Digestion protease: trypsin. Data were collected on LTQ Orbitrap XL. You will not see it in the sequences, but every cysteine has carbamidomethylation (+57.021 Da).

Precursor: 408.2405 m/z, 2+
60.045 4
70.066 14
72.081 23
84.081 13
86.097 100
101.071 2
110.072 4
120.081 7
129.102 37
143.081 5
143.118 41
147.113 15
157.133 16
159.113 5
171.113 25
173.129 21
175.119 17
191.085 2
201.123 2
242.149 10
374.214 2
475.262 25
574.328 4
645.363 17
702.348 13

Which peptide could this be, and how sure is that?
GIAVTAAGR (firm, 99%)

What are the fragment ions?
immonium V: 72.081
immonium L/I: 86.097
AA internal: 143.081
a2: 143.118
b2: 171.113
VT-CO internal: 173.129
y1: 175.119
VT internal: 201.123
b3: 242.149
y4: 374.214
y5: 475.262
y6: 574.328
y7: 645.363

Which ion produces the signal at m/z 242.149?
The signal at m/z 242.149 corresponds to b3, namely the first 3 residues (GIA), charge 1+.

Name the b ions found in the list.
b2 and b3.

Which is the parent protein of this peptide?
Enzyme (PP_4315, Q88EY5), residues 175 to 183.